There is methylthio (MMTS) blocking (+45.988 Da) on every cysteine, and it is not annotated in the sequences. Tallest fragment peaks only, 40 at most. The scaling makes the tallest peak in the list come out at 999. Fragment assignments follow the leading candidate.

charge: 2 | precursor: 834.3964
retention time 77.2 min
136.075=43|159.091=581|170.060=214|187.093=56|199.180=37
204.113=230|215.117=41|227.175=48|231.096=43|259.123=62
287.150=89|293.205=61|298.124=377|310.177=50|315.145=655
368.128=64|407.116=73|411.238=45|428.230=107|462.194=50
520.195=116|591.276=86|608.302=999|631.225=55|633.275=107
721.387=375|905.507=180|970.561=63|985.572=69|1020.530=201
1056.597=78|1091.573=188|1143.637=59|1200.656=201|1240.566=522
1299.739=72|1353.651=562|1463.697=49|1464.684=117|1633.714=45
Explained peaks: Imm-Y at 136.075, Imm-W at 159.091, int IL-CO at 199.180, int IL at 227.175, a2 at 287.150, y2 at 310.177, b2 at 315.145, b3 at 428.230, int PSNY at 462.194, y5-NH3 at 591.276, y5 at 608.302, y6 at 721.387, y8 at 905.507, y9 at 1020.530, y10 at 1091.573, y11 at 1240.566, y12 at 1353.651, y13-H2O at 1463.697, y13-NH3 at 1464.684
Best hit: WQICADAILPSNYK, almost certain, 99%
PTMs: only the fixed ones
Chemical formula: C75H114N18O21S2
Calculated monoisotopic mass: 1666.7847 Da
Intensity explained: 70%
Backbone bonds with an ion: 8 of 13
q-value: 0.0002
Neutral mass: 1666.778 Da
Residues whose order the peaks leave open: W1-Q2, A7-I8, P10-N12, Y13-K14

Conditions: The sample derives from Acipenser baerii. Digested with trypsin. The spectra were recorded on Orbitrap Exploris 480.